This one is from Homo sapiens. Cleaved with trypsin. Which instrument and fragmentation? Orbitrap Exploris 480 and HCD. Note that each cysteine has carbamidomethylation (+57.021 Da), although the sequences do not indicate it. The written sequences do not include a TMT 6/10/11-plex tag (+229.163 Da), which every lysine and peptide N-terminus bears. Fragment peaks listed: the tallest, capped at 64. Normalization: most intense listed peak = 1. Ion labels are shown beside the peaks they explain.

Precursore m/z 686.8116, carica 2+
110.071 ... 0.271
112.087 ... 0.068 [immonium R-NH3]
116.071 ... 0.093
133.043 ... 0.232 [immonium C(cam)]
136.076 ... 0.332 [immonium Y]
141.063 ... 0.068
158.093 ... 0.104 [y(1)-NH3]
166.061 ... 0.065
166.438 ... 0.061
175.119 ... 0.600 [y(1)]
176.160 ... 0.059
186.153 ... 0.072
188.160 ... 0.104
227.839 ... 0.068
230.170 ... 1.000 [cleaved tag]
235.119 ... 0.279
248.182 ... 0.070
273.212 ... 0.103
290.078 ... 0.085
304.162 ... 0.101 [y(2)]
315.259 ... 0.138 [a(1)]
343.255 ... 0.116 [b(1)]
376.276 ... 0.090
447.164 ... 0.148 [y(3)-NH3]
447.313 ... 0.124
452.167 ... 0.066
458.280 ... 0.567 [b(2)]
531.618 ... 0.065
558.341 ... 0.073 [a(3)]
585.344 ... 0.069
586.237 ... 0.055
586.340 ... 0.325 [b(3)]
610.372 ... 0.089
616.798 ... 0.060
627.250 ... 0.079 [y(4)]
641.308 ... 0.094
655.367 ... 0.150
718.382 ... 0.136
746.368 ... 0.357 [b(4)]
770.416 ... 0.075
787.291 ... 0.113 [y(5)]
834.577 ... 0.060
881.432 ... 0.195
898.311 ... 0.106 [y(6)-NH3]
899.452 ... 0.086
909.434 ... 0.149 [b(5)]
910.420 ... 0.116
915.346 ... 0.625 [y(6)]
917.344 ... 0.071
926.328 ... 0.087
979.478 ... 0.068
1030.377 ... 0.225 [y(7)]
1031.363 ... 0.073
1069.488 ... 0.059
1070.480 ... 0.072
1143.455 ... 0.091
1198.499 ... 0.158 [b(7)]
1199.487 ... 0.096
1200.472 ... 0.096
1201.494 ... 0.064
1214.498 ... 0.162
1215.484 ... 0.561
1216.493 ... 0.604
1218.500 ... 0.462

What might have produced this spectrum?
LDQCYCER, 0.99

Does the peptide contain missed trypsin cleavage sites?
No missed sites.

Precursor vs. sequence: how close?
Computed m/z 686.8130, giving -2.0 ppm error.

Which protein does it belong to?
Protein kinase C-binding protein NELL2 (NELL2, Q99435), residues 265 to 272.